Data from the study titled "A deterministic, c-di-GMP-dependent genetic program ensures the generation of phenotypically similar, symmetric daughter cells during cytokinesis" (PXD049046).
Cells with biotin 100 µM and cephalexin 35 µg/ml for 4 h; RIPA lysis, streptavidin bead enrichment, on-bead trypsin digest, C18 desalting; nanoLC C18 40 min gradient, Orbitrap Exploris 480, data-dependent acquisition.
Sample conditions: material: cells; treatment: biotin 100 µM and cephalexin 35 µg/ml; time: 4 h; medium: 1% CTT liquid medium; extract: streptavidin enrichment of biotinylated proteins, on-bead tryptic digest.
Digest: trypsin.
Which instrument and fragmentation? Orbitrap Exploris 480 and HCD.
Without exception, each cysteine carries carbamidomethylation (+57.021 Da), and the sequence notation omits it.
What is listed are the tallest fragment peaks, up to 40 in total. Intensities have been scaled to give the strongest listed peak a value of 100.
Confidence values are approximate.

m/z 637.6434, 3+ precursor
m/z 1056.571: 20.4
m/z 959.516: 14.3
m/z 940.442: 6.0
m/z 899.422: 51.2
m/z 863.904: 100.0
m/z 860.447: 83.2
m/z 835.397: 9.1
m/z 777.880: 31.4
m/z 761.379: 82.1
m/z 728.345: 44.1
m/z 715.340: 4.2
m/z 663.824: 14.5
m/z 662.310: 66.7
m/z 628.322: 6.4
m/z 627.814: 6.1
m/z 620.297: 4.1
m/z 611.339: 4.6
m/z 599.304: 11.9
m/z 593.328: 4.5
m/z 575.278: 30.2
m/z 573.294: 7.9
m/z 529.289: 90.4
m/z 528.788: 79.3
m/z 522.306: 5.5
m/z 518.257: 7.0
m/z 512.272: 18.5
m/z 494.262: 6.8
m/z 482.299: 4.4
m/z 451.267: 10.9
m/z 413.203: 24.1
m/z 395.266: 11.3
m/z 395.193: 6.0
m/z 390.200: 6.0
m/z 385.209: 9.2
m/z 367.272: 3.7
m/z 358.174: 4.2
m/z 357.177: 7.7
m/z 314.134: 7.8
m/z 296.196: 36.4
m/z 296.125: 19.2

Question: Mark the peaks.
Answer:
863.904,y17++
899.422,y18++
728.345,y14++
777.880,y15++
663.824,y13++
599.304,y12++
835.397,y16++
357.177,b4
940.442,y10
715.340,y7
358.174,y7++

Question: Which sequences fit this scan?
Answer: {"LAGDVEETRPGAPAEREGG": 0.99}

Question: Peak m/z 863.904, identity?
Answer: The peak at m/z 863.904 is y17++: the last 17 residues (GDVEETRPGAPAEREGG), charge 2+.